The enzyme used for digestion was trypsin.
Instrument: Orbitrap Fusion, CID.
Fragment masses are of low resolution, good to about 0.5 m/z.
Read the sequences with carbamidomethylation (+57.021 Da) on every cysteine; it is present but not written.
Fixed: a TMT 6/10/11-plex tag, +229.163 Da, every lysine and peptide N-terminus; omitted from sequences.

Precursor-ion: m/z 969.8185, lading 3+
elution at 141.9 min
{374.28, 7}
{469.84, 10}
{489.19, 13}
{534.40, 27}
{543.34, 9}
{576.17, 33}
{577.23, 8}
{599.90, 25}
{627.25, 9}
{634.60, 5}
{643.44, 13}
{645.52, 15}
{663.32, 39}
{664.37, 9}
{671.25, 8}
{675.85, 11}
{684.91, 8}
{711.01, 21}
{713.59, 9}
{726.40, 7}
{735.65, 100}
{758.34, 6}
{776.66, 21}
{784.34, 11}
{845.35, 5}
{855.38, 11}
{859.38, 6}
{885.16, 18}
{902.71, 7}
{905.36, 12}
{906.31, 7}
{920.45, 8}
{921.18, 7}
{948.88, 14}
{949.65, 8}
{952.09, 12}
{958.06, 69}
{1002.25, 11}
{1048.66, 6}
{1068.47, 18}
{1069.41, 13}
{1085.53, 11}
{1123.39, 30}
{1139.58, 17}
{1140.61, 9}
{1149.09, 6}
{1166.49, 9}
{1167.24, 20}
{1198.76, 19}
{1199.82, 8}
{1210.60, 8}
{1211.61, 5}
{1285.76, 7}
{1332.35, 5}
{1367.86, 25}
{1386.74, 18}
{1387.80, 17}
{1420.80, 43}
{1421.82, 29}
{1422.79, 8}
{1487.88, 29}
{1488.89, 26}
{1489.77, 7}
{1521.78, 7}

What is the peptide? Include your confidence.
DNPDIATELSTTPLAAYELSSDQAR (confidence 99%)

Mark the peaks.
374.28	y3
489.19	y4
576.17	y5
577.23	y5 M+1
643.44	a4 or b10(2+)
663.32	y6
664.37	y6 M+1
671.25	b4
711.01	y13(2+)
735.65	b12-18(2+)
758.34	y7-18
776.66	y7
855.38	b6 or y16(2+)
885.16	b15(2+)
905.36	y8
906.31	y8 M+1
920.45	b16(2+)
1002.25	b17(2+)
1068.47	y9
1069.41	y9 M+1
1085.53	b8
1123.39	b19(2+)
1139.58	y10
1140.61	y10 M+1
1166.49	b20(2+)
1198.76	b9
1199.82	b9 M+1
1210.60	y11
1211.61	y11 M+1
1285.76	b10
1386.74	b11
1387.80	b11 M+1
1420.80	y13
1421.82	y13 M+1
1487.88	b12
1488.89	b12 M+1
1521.78	y14

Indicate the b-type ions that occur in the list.
b4, b8, b9, b10, b11, b12, b15, b16, b17, b19 and b20.